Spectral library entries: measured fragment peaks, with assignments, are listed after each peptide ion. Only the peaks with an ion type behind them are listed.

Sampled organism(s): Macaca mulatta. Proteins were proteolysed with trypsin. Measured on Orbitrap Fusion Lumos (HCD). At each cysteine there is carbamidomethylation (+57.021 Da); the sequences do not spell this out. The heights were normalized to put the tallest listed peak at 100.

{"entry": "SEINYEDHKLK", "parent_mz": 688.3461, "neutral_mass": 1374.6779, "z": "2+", "mz_values": [129.102, 147.113, 189.087, 217.082, 228.135, 330.164, 388.291, 523.773, 525.354, 580.310, 607.272, 679.345, 679.836, 769.422, 932.484, 1029.497, 1046.527, 1159.607, 1211.569], "intensity_values": [46, 22, 40, 100, 13, 12, 18, 21, 26, 32, 13, 31, 28, 35, 50, 22, 87, 36, 15], "annotation": ["y1-H2O", "y1", "a2", "b2", "internal-IN", "b3", "y3", "y8²⁺", "y4", "y9²⁺", "b5", "prec-H2O²⁺", "prec-NH3²⁺", "y6", "y7", "y8-NH3", "y8", "y9", "b10-H2O"]}
Est. probability: 99%

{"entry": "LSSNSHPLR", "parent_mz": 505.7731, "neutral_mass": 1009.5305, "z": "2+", "mz_values": [110.071, 129.112, 173.128, 175.119, 183.113, 201.123, 235.118, 270.144, 305.178, 362.200, 368.232, 385.257, 396.710, 397.204, 405.715, 440.722, 449.232, 496.770, 497.263, 522.315, 598.299, 608.278, 609.347, 626.293, 723.384, 793.399, 810.422, 897.455], "intensity_values": [14, 5, 29, 31, 8, 21, 17, 9, 9, 10, 7, 100, 14, 14, 52, 14, 78, 12, 22, 34, 9, 15, 34, 15, 21, 8, 74, 56], "annotation": ["immonium H", "immonium R", "a2", "y1", "b2-H2O", "b2", "internal-HP", "b3-H2O", "y5²⁺", "y6²⁺", "y3-NH3", "y3", "y7-H2O²⁺", "y7-NH3²⁺", "y7²⁺", "y8-NH3²⁺", "y8²⁺", "prec-H2O²⁺", "prec-NH3²⁺", "y4", "a6", "b6-H2O", "y5", "b6", "y6", "y7-NH3", "y7", "y8"]}
Est. probability: 99%

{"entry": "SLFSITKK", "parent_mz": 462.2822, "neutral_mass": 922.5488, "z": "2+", "mz_values": [120.081, 129.102, 130.087, 147.113, 173.129, 201.124, 207.113, 212.140, 215.139, 230.150, 235.108, 257.198, 275.209, 302.173, 330.182, 343.235, 348.193, 353.220, 362.225, 376.257, 417.215, 418.767, 449.241, 489.341, 558.362, 576.373, 705.431, 723.441, 836.528], "intensity_values": [20, 9, 2, 4, 100, 25, 2, 1, 1, 14, 3, 1, 7, 1, 4, 1, 3, 1, 10, 11, 2, 3, 5, 8, 2, 33, 5, 78, 1], "annotation": ["immonium F", "y1-H2O", "y1-NH3", "y1", "a2", "b2", "internal-FS-CO", "internal-TK-H2O", "internal-IT", "internal-TK", "internal-FS", "y2-H2O", "y2", "internal-SIT", "b3-H2O", "internal-ITK", "b3", "y6-H2O²⁺", "y6²⁺", "y3", "b4-H2O", "y7²⁺", "internal-FSIT", "y4", "y5-H2O", "y5", "y6-H2O", "y6", "y7"]}
Est. probability: 99%